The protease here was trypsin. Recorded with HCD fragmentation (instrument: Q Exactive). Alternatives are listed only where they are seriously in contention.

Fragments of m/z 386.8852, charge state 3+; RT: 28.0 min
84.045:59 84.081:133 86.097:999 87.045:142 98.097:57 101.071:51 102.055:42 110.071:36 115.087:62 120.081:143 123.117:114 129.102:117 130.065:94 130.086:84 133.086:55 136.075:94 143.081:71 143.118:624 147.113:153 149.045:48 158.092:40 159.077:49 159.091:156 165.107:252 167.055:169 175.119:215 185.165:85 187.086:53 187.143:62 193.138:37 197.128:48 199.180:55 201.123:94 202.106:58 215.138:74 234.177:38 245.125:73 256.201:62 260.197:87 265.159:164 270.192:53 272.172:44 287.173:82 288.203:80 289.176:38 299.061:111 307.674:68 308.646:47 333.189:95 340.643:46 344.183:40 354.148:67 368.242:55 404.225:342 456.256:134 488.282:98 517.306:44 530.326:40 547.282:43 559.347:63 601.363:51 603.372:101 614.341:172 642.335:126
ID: RLE[Carbamidomethyl]WIAASR
Probability correct: 70%
Lower-ranked matches: [Carbamidomethyl]-RLEWIAASR - 20%
Precursor neutral mass: 1157.634 Da
Marked peaks (top candidate): y1 (175.119) | y3 (333.189) | y4 (404.225) | y5 (517.306) | b2 (270.192) | b3 (456.256) | b4 (642.335) | y1-17 (158.092) | y2-17 (245.125) | a4 (614.341) | Imm-L/I (86.097) | Imm-W (159.091)